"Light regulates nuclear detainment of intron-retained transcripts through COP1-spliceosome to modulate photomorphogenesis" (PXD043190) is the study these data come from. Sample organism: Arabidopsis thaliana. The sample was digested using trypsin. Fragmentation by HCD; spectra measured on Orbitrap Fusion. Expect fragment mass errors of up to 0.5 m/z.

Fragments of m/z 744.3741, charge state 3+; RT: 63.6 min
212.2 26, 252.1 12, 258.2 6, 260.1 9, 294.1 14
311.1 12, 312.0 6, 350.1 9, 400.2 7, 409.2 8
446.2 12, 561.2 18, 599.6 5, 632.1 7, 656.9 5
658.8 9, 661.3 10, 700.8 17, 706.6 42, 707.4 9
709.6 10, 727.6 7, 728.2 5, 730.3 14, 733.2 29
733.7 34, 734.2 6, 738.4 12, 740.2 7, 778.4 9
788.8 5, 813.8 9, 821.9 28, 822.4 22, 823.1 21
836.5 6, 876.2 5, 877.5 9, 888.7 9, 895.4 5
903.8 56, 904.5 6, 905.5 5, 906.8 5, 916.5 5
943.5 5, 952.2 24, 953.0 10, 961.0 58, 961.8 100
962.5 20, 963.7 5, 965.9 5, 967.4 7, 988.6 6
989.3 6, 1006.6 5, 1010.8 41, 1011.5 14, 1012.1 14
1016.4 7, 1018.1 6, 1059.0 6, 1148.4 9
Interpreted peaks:
- 212.2: b2
- 260.1: y2
- 294.1: b3-NH3
- 311.1: b3
- 409.2: b4-NH3
- 446.2: y3
- 561.2: y4
- 706.6: y18+++
- 730.3: b13++
- 738.4: parent-H2O+++
- 778.4: y13++
- 821.9: y14++
- 903.8: y15++
- 961.0: y16++
- 988.6: y8
- 1010.8: y17++
- 1059.0: y18++
Interpretation: NPVDYSRPQGETNLVDWLK
Est. probability: 0.99
Modified residues: none; Chemical formula: C99H151N27O32; Monoisotopic mass: 2230.1018 Da; Error: -0.6 ppm; Intensity explained: 40%; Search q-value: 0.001; Neutral mass: 2230.100 Da